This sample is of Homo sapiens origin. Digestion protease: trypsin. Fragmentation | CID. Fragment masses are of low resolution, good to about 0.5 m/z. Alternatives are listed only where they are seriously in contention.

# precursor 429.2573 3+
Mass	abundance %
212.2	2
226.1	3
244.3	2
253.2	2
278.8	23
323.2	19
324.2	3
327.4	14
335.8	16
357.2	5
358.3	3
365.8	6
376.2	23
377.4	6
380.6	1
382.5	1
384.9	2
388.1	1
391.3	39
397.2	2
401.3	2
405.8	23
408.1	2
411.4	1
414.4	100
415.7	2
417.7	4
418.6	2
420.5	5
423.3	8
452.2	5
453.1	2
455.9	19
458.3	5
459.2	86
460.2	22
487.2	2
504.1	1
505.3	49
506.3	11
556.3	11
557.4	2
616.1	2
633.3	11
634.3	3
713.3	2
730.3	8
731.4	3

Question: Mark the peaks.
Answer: 376.2: y1, 505.3: y2, 633.3: y3, 730.3: y4, 365.8: y4++, 414.4: y5++, 459.2: b3, 556.3: b4, 278.8: b4++, 327.4: b5++, 391.3: b6++, 455.9: b7++, 487.2: y2-H2O, 423.3: prec-H2O+++, 377.4: y1 iso1, 460.2: b3 iso1, 506.3: y2 iso1, 557.4: b4 iso1, 634.3: y3 iso1, 731.4: y4 iso1

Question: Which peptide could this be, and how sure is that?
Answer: (+229.16)-SAAPPQEK(+229.16) [0.99]